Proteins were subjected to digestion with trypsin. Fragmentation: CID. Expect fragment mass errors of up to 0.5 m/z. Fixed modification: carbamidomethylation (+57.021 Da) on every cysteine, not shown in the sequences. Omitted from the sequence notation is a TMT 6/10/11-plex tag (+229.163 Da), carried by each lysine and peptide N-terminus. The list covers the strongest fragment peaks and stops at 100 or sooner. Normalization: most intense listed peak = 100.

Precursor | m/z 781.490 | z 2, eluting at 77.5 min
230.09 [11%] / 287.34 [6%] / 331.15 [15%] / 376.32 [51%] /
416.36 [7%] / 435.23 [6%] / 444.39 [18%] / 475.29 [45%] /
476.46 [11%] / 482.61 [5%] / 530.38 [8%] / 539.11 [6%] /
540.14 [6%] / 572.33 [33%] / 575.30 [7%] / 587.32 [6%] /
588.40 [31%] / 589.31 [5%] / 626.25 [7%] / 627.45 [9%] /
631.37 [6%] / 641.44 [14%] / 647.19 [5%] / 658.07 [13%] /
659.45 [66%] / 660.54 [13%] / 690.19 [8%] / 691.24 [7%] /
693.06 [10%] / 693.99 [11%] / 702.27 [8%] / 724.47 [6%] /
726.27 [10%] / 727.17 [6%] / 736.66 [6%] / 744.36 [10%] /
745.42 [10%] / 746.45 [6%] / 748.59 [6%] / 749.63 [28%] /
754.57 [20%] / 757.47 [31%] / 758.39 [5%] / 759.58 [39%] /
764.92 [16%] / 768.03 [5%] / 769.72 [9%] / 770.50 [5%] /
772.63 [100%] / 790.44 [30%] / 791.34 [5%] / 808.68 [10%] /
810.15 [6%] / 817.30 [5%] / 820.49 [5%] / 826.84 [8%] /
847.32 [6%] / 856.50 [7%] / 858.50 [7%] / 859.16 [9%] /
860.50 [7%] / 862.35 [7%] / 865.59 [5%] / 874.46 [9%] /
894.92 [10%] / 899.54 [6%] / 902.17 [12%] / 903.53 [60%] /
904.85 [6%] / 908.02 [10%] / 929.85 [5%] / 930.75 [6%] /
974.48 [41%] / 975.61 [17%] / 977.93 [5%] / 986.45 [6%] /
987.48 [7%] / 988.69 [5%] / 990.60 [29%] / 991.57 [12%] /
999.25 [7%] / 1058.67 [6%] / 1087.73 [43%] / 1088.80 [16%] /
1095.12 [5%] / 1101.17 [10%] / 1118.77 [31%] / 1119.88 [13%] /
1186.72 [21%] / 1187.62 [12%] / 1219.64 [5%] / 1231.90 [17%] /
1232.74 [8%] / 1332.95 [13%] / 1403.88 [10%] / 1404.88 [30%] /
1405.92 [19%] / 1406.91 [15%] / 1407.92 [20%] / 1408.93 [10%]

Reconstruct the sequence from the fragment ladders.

The precursor ion (m/z 781.490, charge 2+) has a neutral mass of 1560.965 Da.

y ladder, starting at 19.018 for water plus a proton, read from the C-terminus:
y1 376.32: +357.30 = K(+229.16)
y2 475.29: +98.97 = V
y3 588.40: +113.11 = L/I
y5 790.44: +202.04 = perhaps A + M, or D + S, or T + T (order unknown)
y7 990.60: +200.16 = perhaps A + E, or L/I + S, or T + V (order unknown)
y8 1118.77: +128.17 = Q
y9 1231.90: +113.13 = L/I
Interval from the last y ion to the full peptide (MH+): 330.07 = T with the terminal +229.16

b ladder as read from the N-terminus, with a proton (1.007) as the base:
b1 331.15: +330.14 = T with the terminal +229.16
b2 444.39: +113.24 = L/I
b3 572.33: +127.94 = Q
b? 974.48: +402.15 = a gap, left open
b? 1087.73: +113.25 = L/I
b? 1186.72: +98.99 = V
Remaining mass between the last b ion and MH+ - H2O: 357.24 = K(+229.16)

Together the steps give TLQ<gap 200.16><gap 202.04>LVK, with each open stretch written as its mass. L = Leu or Ile.

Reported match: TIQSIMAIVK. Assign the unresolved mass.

- SI: calculated 200.116, observed 200.16
- MA: calculated 202.078, observed 202.04
Whole peptide: calculated 1560.968 Da, measured 1560.965.

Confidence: very high
Peaks accounted for: p-18^2 (772.63) | y4 or b4 (659.45) | y6 or b6 (903.53) | y1 (376.32) | y2 (475.29) | b8 (1087.73) | b7 (974.48) | b3 (572.33) | y3 (588.40) | y8 (1118.77) | y5 (790.44) | y7 (990.60) | b9 (1186.72) | b5-18 (754.57) | b2 (444.39) | y9 (1231.90) | b7 13C (975.61) | b8 13C (1088.80) | b1 (331.15) | b4-18 or y4-18 (641.44) | y8 13C (1119.88) | y7 13C (991.57) | b9 13C (1187.62) | y2 13C (476.46) | y9 13C (1232.74) | a2 (416.36) | a4 (631.37) | y5 13C (791.34) | y3 13C (589.31)